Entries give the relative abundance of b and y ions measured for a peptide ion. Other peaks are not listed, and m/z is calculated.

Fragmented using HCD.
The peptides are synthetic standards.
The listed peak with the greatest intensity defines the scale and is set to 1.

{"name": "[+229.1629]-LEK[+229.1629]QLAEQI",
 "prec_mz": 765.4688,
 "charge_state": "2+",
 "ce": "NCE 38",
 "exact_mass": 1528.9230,
 "msms": [[132.102, 0.02, "y1"], [260.160, 0.05, "y2"], [343.254, 0.15, "b1"], [389.203, 0.01, "y3"], [472.297, 0.17, "b2"], [479.310, 0.51, "b4++"], [535.852, 0.64, "b5++"], [571.371, 0.71, "b6++"], [635.892, 1.00, "b7++"], [699.922, 0.58, "b8++"], [829.555, 0.05, "b3"], [957.613, 0.11, "b4"], [1058.641, 0.07, "y7"], [1070.697, 0.08, "b5"], [1141.734, 0.08, "b6"], [1187.683, 0.06, "y8"], [1270.777, 0.06, "b7"]]}

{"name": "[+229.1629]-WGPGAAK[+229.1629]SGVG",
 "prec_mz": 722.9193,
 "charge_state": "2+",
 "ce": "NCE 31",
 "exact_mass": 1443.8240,
 "msms": [[416.250, 1.00, "b1"], [473.271, 0.56, "b2"], [486.787, 0.06, "y9++"], [515.298, 0.07, "y10++"], [563.842, 0.36, "b7++"], [607.358, 0.25, "b8++"], [627.345, 0.10, "b4"], [635.869, 0.30, "b9++"], [676.419, 0.21, "y5"], [685.403, 0.59, "b10++"], [698.382, 0.15, "b5"], [747.456, 0.20, "y6"], [769.419, 0.10, "b6"], [818.493, 0.07, "y7"], [875.515, 0.08, "y8"], [972.568, 0.47, "y9"], [1029.589, 0.86, "y10"]]}

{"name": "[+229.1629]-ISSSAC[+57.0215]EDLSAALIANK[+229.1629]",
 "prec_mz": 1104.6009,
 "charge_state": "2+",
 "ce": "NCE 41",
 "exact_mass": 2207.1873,
 "msms": [[343.254, 0.90, "b1"], [376.276, 0.79, "y1"], [430.286, 0.56, "b2"], [490.319, 0.48, "y2"], [517.318, 0.48, "b3"], [561.356, 1.00, "y3"], [604.350, 0.47, "b4"], [674.440, 0.31, "y4"], [675.387, 0.45, "b5"], [787.524, 0.15, "y5"], [835.418, 0.29, "b6"], [858.561, 0.21, "y6"], [929.598, 0.09, "y7"], [964.461, 0.23, "b7"], [1016.630, 0.07, "y8"], [1079.488, 0.87, "b8"], [1192.572, 0.17, "b9"], [1279.604, 0.16, "b10"], [1350.641, 0.18, "b11"]]}

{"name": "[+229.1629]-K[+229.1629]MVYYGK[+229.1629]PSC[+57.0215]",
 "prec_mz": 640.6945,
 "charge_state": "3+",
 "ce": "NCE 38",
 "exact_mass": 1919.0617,
 "msms": [[179.048, 0.35, "y1"], [266.081, 0.44, "y2"], [294.218, 0.44, "b1++"], [359.738, 0.89, "b2++"], [363.133, 0.88, "y3"], [409.272, 1.00, "b3++"], [470.742, 0.01, "y6++"], [490.804, 0.56, "b4++"], [572.335, 0.22, "b5++"], [587.428, 0.15, "b1"], [600.846, 0.13, "b6++"], [718.469, 0.14, "b2"], [720.391, 0.09, "y4"], [777.413, 0.28, "y5"], [779.475, 0.14, "b7++"], [817.537, 0.14, "b3"], [940.476, 0.19, "y6"], [980.600, 0.10, "b4"], [1103.539, 0.17, "y7"], [1143.664, 0.05, "b5"], [1200.685, 0.06, "b6"], [1202.608, 0.04, "y8"], [1333.648, 0.03, "y9"]]}

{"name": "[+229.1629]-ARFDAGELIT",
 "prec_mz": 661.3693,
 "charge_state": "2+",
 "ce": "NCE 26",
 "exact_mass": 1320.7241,
 "msms": [[120.066, 0.02, "y1"], [233.150, 0.05, "y2"], [395.724, 0.01, "b5++"], [488.756, 0.18, "b7++"], [545.298, 0.60, "b8++"], [601.840, 1.00, "b9++"], [719.404, 0.02, "b4"], [976.505, 0.05, "b7"], [1089.589, 0.11, "b8"], [1202.673, 0.01, "b9"]]}

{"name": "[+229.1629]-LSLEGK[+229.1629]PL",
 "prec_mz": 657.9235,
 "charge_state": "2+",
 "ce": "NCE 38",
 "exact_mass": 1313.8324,
 "msms": [[229.155, 0.25, "y2"], [343.254, 0.70, "b1"], [430.286, 0.45, "b2"], [543.370, 0.22, "b3"], [543.850, 1.00, "b6++"], [586.413, 0.07, "y3"], [592.376, 0.05, "b7++"], [643.434, 0.37, "y4"], [672.413, 0.36, "b4"], [729.434, 0.13, "b5"], [772.477, 0.15, "y5"], [885.561, 0.09, "y6"], [972.593, 0.28, "y7"], [1086.692, 0.07, "b6"]]}

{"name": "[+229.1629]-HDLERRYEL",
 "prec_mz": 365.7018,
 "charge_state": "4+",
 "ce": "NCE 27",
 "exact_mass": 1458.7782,
 "msms": [[132.102, 0.09, "y1"], [184.118, 0.86, "b1++"], [241.632, 0.21, "b2++"], [298.174, 0.04, "b3++"], [346.200, 0.07, "b6+++"], [362.695, 0.02, "b4++"], [367.229, 0.30, "b1"], [368.709, 0.19, "y5++"], [400.554, 0.02, "b7+++"], [433.230, 0.58, "y6++"], [440.746, 0.01, "b5++"], [443.568, 0.11, "b8+++"], [482.256, 0.27, "b2"], [489.772, 0.58, "y7++"], [547.285, 1.00, "y8++"], [580.309, 0.01, "y4"]]}

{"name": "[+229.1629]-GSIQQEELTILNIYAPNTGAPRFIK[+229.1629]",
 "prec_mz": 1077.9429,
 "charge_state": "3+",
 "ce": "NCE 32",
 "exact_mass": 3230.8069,
 "msms": [[287.192, 0.08, "b1"], [374.224, 0.17, "b2"], [376.276, 0.23, "y1"], [445.295, 0.13, "y5++"], [480.813, 0.04, "y6++"], [487.308, 0.28, "b3"], [489.360, 0.04, "y2"], [509.324, 0.06, "y7++"], [559.848, 0.06, "y8++"], [615.366, 0.40, "b4"], [636.428, 0.04, "y3"], [665.396, 1.00, "y10++"], [700.914, 0.45, "y11++"], [743.425, 0.25, "b5"], [782.446, 0.36, "y12++"], [838.988, 0.19, "y13++"], [872.468, 0.28, "b6"], [889.582, 0.09, "y5"], [896.009, 0.25, "y14++"], [952.551, 0.36, "y15++"], [960.619, 0.04, "y6"], [1001.510, 0.43, "b7"], [1009.093, 0.13, "y16++"], [1017.641, 0.08, "y7"], [1059.617, 0.19, "y17++"], [1114.594, 0.28, "b8"], [1116.159, 0.13, "y18++"], [1118.688, 0.04, "y8"], [1180.681, 0.09, "y19++"], [1215.642, 0.25, "b9"], [1232.731, 0.06, "y9"], [1245.202, 0.04, "y20++"], [1298.700, 0.06, "b22++"], [1309.231, 0.08, "y21++"], [1328.726, 0.19, "b10"], [1329.784, 0.85, "y10"], [1373.260, 0.04, "y22++"], [1400.821, 0.28, "y11"], [1429.802, 0.04, "y23++"], [1441.810, 0.13, "b11"], [1555.853, 0.08, "b12"], [1563.885, 0.25, "y12"], [1668.937, 0.04, "b13"], [1676.969, 0.04, "y13"], [1791.011, 0.06, "y14"], [1832.000, 0.04, "b14"], [1904.096, 0.04, "y15"]]}

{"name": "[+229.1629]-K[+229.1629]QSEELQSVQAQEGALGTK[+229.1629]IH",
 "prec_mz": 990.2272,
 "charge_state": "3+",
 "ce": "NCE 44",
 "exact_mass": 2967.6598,
 "msms": [[156.077, 0.29, "y1"], [269.161, 0.06, "y2"], [294.218, 0.03, "b1++"], [358.247, 0.07, "b2++"], [392.748, 0.03, "y5++"], [401.763, 0.06, "b3++"], [449.290, 0.02, "y6++"], [466.284, 0.30, "b4++"], [513.319, 0.02, "y8++"], [530.806, 1.00, "b5++"], [587.348, 0.44, "b6++"], [587.428, 0.15, "b1"], [626.419, 0.11, "y3"], [651.377, 0.76, "b7++"], [677.388, 0.03, "y11++"], [694.893, 0.42, "b8++"], [715.487, 0.08, "b2"], [727.466, 0.09, "y4"], [744.427, 0.09, "b9++"], [784.488, 0.25, "y5"], [802.519, 0.05, "b3"], [808.456, 0.09, "b10++"], [843.975, 0.03, "b11++"], [897.572, 0.09, "y6"], [931.561, 0.12, "b4"], [968.609, 0.03, "y7"], [1019.560, 0.01, "y17++"], [1025.630, 0.10, "y8"], [1060.604, 0.25, "b5"], [1154.673, 0.05, "y9"], [1173.688, 0.12, "b6"], [1282.732, 0.01, "y10"], [1301.747, 0.10, "b7"], [1353.769, 0.03, "y11"], [1388.779, 0.05, "b8"], [1487.847, 0.02, "b9"]]}

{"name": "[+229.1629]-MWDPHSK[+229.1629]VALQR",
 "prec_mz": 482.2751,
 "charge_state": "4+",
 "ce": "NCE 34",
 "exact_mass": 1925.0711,
 "msms": [[175.119, 0.06, "y1"], [361.211, 0.09, "b1"], [389.910, 0.50, "y8+++"], [416.262, 0.23, "y3"], [422.261, 0.52, "y9+++"], [472.316, 0.13, "y6++"], [487.299, 0.08, "y4"], [515.832, 1.00, "y7++"], [547.290, 0.04, "b2"], [584.362, 0.25, "y8++"], [586.367, 0.05, "y5"], [632.888, 0.02, "y9++"], [662.317, 0.71, "b3"], [759.370, 0.01, "b4"]]}

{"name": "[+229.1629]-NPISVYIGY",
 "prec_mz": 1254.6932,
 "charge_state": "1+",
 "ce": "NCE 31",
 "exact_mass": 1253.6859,
 "msms": [[344.213, 0.61, "b1"], [441.266, 0.19, "b2"], [554.350, 0.44, "b3"], [641.382, 0.80, "b4"], [740.450, 0.67, "b5"], [903.514, 1.00, "b6"], [911.487, 0.04, "y8"], [1016.598, 0.37, "b7"], [1073.619, 0.24, "b8"]]}

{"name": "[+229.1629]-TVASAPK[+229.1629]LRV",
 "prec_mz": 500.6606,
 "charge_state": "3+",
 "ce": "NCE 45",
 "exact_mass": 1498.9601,
 "msms": [[118.086, 0.03, "y1"], [274.187, 0.07, "y2"], [331.218, 0.63, "b1"], [372.768, 0.05, "y4++"], [387.271, 0.13, "y3"], [421.295, 0.08, "y5++"], [430.286, 0.76, "b2"], [456.813, 0.07, "y6++"], [500.329, 0.09, "y7++"], [501.323, 1.00, "b3"], [535.848, 0.33, "y8++"], [557.355, 0.43, "b7++"], [585.382, 0.17, "y9++"], [588.355, 0.83, "b4"], [613.897, 0.18, "b8++"], [659.393, 0.35, "b5"], [841.582, 0.19, "y5"], [999.651, 0.15, "y7"], [1070.688, 0.24, "y8"], [1169.757, 0.05, "y9"]]}

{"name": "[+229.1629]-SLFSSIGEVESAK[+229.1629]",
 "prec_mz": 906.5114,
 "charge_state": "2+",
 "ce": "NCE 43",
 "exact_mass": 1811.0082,
 "msms": [[317.202, 1.00, "b1"], [376.276, 0.48, "y1"], [430.286, 0.71, "b2"], [447.313, 0.23, "y2"], [534.345, 0.38, "y3"], [577.355, 0.48, "b3"], [663.387, 0.25, "y4"], [664.387, 0.43, "b4"], [751.419, 0.45, "b5"], [762.456, 0.17, "y5"], [864.503, 0.13, "b6"], [891.498, 0.06, "y6"], [921.524, 0.18, "b7"], [948.520, 0.26, "y7"], [1050.567, 0.27, "b8"], [1061.604, 0.06, "y8"], [1148.636, 0.07, "y9"], [1149.635, 0.07, "b9"], [1235.668, 0.08, "y10"], [1278.678, 0.07, "b10"], [1365.710, 0.02, "b11"], [1382.736, 0.05, "y11"]]}